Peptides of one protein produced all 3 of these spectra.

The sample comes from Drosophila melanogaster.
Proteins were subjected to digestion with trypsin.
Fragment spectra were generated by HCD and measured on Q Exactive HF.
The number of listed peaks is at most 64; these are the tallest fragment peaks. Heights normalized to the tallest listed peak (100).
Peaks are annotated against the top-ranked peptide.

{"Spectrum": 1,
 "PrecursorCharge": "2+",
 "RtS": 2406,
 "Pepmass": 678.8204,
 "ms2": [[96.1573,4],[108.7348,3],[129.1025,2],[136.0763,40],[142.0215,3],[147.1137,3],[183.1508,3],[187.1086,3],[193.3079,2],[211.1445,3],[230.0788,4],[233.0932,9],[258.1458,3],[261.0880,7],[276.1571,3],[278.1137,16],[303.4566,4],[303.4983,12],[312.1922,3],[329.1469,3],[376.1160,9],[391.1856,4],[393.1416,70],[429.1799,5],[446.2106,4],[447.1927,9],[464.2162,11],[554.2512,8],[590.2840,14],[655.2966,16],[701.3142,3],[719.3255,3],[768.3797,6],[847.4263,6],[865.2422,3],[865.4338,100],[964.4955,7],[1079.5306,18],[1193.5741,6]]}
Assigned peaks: {"147.11": "y1 +K", "276.16": "y2 +E", "391.19": "y3 +D", "554.25": "y4 +Y", "655.30": "y5 +T", "768.38": "y6 +L", "865.43": "y7 +P", "964.50": "y8 +V", "1079.53": "y9 +D", "1193.57": "y10 +N", "278.11": "b2 +YN", "393.14": "b3 +D", "129.10": "y1-H2O", "258.15": "y2-H2O", "847.43": "y7-H2O", "261.09": "b2-NH3", "376.12": "b3-NH3", "183.15": "int PL-CO", "211.14": "int PL", "230.08": "int ND", "312.19": "int PLT", "329.15": "int NDV", "590.28": "int PLTYD", "719.33": "int PLTYDE", "136.08": "immonium Y"}
Match: YNDVPLTYDEK (confidence 99%)

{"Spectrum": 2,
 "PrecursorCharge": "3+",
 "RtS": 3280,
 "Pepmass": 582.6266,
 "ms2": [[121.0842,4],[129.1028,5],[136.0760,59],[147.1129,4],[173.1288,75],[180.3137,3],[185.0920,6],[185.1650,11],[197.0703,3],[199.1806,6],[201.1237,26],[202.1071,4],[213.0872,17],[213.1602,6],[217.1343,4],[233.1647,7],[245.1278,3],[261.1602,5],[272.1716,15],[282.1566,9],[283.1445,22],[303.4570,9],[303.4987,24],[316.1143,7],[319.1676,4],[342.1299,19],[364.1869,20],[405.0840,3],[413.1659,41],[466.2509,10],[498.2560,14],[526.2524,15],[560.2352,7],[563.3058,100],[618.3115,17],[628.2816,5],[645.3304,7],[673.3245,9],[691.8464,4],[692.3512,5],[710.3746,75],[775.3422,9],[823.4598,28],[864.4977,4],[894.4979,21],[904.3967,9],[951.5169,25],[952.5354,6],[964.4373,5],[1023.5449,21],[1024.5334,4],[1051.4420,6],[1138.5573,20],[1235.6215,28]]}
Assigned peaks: {"272.17": "y2 +PR", "466.25": "y4 +GH", "563.31": "y5 +P", "282.16": "y5++", "710.37": "y6 +F", "823.46": "y7 +I", "894.50": "y8 +A", "1023.54": "y9 +E", "1138.56": "y10 +D", "1235.62": "y11 +P", "618.31": "y11++", "691.85": "y12++ +F", "201.12": "b2 +SL", "364.19": "b3 +Y", "173.13": "a2", "185.09": "int PD-CO", "213.09": "int PD", "217.13": "int FP-CO", "233.16": "int IF-CO", "245.13": "int FP", "261.16": "int IF", "316.11": "int DEA", "342.13": "int PDE", "413.17": "int PDEA", "526.25": "int PDEAI", "673.32": "int PDEAIF", "136.08": "immonium Y", "692.35": "y12++ M+1"}
Match: SLYFPDEAIFPGHPR (confidence 99%)

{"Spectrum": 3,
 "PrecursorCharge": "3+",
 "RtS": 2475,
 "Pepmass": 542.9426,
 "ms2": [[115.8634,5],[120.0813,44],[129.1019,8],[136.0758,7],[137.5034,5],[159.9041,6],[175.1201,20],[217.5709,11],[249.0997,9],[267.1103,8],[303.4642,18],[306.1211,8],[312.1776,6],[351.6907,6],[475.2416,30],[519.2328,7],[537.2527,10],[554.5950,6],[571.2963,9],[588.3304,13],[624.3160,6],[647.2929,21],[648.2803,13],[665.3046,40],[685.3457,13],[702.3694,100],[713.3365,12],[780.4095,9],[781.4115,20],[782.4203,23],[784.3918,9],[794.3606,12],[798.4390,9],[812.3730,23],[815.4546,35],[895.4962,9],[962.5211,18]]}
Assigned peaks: {"175.12": "y1 +R", "312.18": "y2 +H", "475.24": "y3 +Y", "588.33": "y4 +L", "702.37": "y5 +N", "351.69": "y5++", "815.45": "y6 +I", "962.52": "y7 +F", "267.11": "b2 +EH", "537.25": "b5 +GVN", "665.30": "b6 +Q", "812.37": "b7 +F", "571.30": "y4-NH3", "685.35": "y5-NH3", "798.44": "y6-NH3", "249.10": "b2-H2O", "306.12": "b3-H2O", "519.23": "b5-H2O", "647.29": "b6-H2O", "648.28": "b6-NH3", "794.36": "b7-H2O", "120.08": "immonium F", "136.08": "immonium Y"}
Match: EHGVNQFINLYHR (confidence 99%)

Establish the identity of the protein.
Glutamate--cysteine ligase (Gclc, Q9W3K5).

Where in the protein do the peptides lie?
EHGVNQFINLYHR (24-36), SLYFPDEAIFPGHPR (173-187), YNDVPLTYDEK (337-347).

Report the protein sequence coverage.
The protein has 717 residues and they cover 39 of them (5%).